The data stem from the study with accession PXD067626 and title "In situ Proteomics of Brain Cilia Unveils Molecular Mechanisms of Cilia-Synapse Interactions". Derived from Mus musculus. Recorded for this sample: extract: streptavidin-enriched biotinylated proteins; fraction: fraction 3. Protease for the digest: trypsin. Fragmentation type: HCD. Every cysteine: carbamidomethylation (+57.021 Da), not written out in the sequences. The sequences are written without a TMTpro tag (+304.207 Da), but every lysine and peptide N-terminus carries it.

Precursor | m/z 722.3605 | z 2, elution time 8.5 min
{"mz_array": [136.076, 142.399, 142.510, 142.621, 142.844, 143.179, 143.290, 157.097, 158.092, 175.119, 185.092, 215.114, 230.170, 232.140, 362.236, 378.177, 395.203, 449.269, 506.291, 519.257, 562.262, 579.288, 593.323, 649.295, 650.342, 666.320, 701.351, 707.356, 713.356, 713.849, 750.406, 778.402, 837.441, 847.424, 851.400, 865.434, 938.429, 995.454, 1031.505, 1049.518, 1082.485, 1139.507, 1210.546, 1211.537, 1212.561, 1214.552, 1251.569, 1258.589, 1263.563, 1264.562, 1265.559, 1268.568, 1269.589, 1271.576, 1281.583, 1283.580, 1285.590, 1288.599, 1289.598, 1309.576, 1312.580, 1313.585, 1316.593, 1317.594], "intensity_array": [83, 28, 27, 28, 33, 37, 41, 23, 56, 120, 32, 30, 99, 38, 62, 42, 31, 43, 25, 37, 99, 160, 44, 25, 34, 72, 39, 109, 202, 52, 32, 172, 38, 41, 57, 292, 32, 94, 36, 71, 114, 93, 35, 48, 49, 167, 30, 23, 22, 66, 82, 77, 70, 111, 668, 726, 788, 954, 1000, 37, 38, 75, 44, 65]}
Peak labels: 175.12 [y1 +R]; 232.14 [y2 +G]; 395.20 [y3 +Y]; 579.29 [y5 +PS]; 666.32 [y6 +S]; 851.40 [y8 +GQ]; 938.43 [y9 +S]; 995.45 [y10 +G]; 1082.49 [y11 +S]; 362.24 [b1 +G]; 449.27 [b2 +S]; 506.29 [b3 +G]; 593.32 [b4 +S]; 650.34 [b5 +G]; 778.40 [b6 +Q]; 865.43 [b7 +S]; 1049.52 [b9 +PS]; 158.09 [y1-NH3]; 215.11 [y2-NH3]; 378.18 [y3-NH3]; 562.26 [y5-NH3]; 649.30 [y6-NH3]; 847.42 [b7-H2O]; 1031.51 [b9-H2O]; 750.41 [a6]; 837.44 [a7]; 713.36 [parent-H2O++]; 713.85 [parent-NH3++]; 136.08 [imm Y]
Best hit: GSGSGQSPSYGR [almost certain]
Molecular formula: C53[13C]7H95N17[15N]2O22; Calculated mass: 1442.7075 Da; Mass error: -0.7 ppm; Share of listed intensity explained: 28%; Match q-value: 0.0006; Taxon: Homo sapiens; Measured neutral mass: 1442.706 Da; Order not shown by the fragments: P8-S9